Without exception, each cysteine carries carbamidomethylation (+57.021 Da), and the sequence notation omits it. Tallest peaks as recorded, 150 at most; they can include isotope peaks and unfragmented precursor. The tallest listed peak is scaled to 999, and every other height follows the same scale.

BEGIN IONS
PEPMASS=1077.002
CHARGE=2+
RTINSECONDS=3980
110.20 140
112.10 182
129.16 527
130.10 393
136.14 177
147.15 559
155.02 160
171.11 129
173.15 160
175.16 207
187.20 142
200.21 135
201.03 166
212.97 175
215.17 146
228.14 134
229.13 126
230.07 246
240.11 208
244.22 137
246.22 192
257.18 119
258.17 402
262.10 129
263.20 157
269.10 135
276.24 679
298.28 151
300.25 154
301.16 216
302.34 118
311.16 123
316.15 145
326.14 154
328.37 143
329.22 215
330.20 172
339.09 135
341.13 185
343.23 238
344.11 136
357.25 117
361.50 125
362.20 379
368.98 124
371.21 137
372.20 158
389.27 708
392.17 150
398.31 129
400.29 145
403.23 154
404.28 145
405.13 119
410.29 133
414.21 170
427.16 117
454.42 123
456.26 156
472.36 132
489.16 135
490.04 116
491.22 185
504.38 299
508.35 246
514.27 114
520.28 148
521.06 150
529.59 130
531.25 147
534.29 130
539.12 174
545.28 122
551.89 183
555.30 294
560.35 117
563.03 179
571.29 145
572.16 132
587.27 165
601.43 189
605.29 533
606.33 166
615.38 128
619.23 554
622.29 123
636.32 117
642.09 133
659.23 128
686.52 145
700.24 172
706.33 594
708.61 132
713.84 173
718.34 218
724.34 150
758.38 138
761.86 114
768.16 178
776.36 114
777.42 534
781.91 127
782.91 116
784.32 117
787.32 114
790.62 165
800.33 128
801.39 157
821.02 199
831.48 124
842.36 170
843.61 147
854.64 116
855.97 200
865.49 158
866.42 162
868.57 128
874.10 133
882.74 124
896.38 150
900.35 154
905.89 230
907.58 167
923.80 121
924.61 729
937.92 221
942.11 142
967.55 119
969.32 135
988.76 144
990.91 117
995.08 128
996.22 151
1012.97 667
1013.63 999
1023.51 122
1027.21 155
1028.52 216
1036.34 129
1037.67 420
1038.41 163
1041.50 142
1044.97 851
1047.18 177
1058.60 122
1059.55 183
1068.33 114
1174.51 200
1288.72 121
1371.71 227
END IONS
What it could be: {"VDM(+15.99)EQVM(+15.99)NHLFATTDLEK": "99%"}
PTMs: oxidation on M3 and oxidation on M7 | Molecular formula: C91H145N23O33S2 | Matched intensity: 28% | Bond coverage: 15 of 17 | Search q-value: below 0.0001 | Measured neutral mass: 2151.989 Da | Residues whose order the peaks leave open: V1-D2, N8-H9
Peaks accounted for: 110.20: Imm-H, 129.16: y1-H2O, 147.15: y1, 187.20: a2, 215.17: b2, 258.17: y2-H2O, 276.24: y2, 362.20: b3, 372.20: y3-NH3, 389.27: y3, 491.22: b4, 504.38: y4, 605.29: y5, 606.33: y5 M+1, 619.23: b5, 700.24: b6-H2O, 706.33: y6, 718.34: b6, 777.42: y7, 865.49: b7, 924.61: y8, 1037.67: y9, 1288.72: y11

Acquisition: Biological source: Salmonella phage SPN3US. Experimental condition: material: cells; medium: M9CA medium with glucose. Digestion of the proteins employed trypsin. Spectra from Orbitrap Fusion Lumos. Expect fragment mass errors of up to 0.5 m/z.